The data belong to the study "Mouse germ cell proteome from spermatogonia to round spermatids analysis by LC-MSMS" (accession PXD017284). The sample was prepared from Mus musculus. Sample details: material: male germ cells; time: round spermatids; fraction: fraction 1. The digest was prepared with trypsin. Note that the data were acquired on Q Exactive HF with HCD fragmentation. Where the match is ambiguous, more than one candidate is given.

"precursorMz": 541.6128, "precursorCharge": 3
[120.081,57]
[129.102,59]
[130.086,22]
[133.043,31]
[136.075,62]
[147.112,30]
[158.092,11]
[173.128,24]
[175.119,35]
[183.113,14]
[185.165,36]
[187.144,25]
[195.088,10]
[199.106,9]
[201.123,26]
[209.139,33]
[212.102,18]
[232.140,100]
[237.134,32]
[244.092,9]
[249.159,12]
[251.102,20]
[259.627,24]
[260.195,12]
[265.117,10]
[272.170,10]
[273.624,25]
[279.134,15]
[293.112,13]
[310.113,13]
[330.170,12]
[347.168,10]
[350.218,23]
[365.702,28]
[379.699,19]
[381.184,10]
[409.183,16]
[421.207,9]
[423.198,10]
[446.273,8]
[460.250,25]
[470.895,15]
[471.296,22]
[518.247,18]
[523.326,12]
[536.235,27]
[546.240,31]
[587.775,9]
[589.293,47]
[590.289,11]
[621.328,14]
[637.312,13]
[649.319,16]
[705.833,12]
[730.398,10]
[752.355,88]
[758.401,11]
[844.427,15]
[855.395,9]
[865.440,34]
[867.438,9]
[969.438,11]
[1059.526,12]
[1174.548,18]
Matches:
- LVHVDGHLYELDGR (99%)
PTMs: none
Monoisotopic mass: 1621.8213 Da
Bond coverage: 12 of 13
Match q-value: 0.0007
Taxon: Mus musculus
Specificity: one end was not made by the enzyme
Assigned peaks:
[120.081,57] ?
[129.102,59] ?
[130.086,22] ?
[133.043,31] ?
[136.075,62] imm(Y)
[147.112,30] ?
[158.092,11] y1-17
[173.128,24] ?
[175.119,35] y1
[183.113,14] ?
[185.165,36] a2
[187.144,25] ?
[195.088,10] internal GH
[199.106,9] ?
[201.123,26] ?
[209.139,33] internal VH-28
[212.102,18] ?
[232.140,100] y2
[237.134,32] internal VH
[244.092,9] ?
[249.159,12] ?
[251.102,20] ?
[259.627,24] ?
[260.195,12] ?
[265.117,10] internal YE-28
[272.170,10] ?
[273.624,25] ?
[279.134,15] ?
[293.112,13] internal YE
[310.113,13] internal DGH
[330.170,12] ?
[347.168,10] y3
[350.218,23] b3
[365.702,28] ?
[379.699,19] b7^2
[381.184,10] ?
[409.183,16] internal HVDG
[421.207,9] ?
[423.198,10] internal DGHL
[446.273,8] ?
[460.250,25] y4
[470.895,15] y12^3
[471.296,22] ?
[518.247,18] ?
[523.326,12] ?
[536.235,27] ?
[546.240,31] ?
[587.775,9] y10^2
[589.293,47] y5
[590.289,11] ?
[621.328,14] b6
[637.312,13] y11^2
[649.319,16] ?
[705.833,12] y12^2
[730.398,10] a7
[752.355,88] y6
[758.401,11] b7
[844.427,15] ?
[855.395,9] ?
[865.440,34] y7
[867.438,9] ?
[969.438,11] ?
[1059.526,12] y9
[1174.548,18] y10